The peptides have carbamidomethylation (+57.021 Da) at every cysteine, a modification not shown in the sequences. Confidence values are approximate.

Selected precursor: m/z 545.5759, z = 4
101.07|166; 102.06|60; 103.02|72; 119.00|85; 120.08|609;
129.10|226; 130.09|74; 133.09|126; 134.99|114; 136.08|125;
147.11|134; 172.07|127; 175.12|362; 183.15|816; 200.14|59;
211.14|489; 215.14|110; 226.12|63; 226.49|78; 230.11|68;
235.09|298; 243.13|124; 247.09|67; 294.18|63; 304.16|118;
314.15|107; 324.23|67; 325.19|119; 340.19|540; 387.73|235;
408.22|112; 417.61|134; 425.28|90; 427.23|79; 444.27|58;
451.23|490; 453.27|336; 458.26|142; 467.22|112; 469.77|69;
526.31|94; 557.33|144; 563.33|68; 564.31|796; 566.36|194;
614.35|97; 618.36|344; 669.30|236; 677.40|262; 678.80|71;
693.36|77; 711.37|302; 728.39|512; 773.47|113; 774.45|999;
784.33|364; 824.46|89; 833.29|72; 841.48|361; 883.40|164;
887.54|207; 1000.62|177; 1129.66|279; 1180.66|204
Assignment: KTDLVGNLPIEILPIIFQR (prob. 0.99)
Mass error: -1.4 ppm; Explained intensity: 33%; Bonds covered: 11 of 18; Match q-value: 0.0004; Source protein: Protein DIA2 (DIA2, Q08496); Protein's organism: Saccharomyces cerevisiae; Neutral mass: 2178.274 Da; Order not fixed by the main ion series: K1-L4, P14-I15, I16-Q18
Labelled peaks: 101.07 -> Imm-Q, 102.06 -> Imm-E, 120.08 -> Imm-F, 175.12 -> y1+, 324.23 -> internal-LPI, 325.19 -> internal-NLP, 340.19 -> internal-PIE, 453.27 -> internal-LPIE, 458.26 -> b4+, 469.77 -> b9++, 526.31 -> b10++, 557.33 -> b5+, 563.33 -> y4+, 614.35 -> b6+, 711.37 -> b7-NH3+, 728.39 -> b7+, 773.47 -> y6+, 824.46 -> b8-NH3+, 841.48 -> b8+, 1180.66 -> b11+

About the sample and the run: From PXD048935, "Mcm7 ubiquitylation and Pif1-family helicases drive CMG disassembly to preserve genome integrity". The origin of the sample is Saccharomyces cerevisiae. The sample: strain: W303 background; material: cell extract immunoprecipitate; time: mid S-phase; extract: IgG immunoprecipitation, gel lane cut into 40 slices. Proteolytic enzyme: trypsin. Instrument used: Orbitrap Exploris 480.